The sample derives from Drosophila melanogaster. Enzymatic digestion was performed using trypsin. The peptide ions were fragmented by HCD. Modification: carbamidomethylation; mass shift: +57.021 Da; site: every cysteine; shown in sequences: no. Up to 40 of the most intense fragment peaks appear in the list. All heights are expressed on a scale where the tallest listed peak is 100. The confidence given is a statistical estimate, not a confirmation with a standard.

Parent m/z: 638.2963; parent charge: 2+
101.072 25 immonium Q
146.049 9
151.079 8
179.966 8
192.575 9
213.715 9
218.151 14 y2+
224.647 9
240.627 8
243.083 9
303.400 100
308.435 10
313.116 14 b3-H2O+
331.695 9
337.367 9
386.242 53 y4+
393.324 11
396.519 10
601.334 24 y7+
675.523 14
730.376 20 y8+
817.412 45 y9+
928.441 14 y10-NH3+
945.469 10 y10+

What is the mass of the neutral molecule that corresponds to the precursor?
A neutral mass of 1274.578 Da follows from (m/z − 1.00728) × 2.

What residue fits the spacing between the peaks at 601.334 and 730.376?
The spacing of 129.042 matches glutamate (E), whose residue mass is 129.043.

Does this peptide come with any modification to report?
None.

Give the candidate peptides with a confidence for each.
  DSQQSEGSAPAAK 99%

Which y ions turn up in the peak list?
y2, y4, y7, y8, y9 and y10.

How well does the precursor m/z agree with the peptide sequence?
Calculation gives m/z 638.2942, hence an error of +3.3 ppm.

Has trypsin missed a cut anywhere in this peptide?
None were missed.

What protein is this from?
UPF0389 protein CG9231 (CG9231, Q9VW12), residues 113 to 125.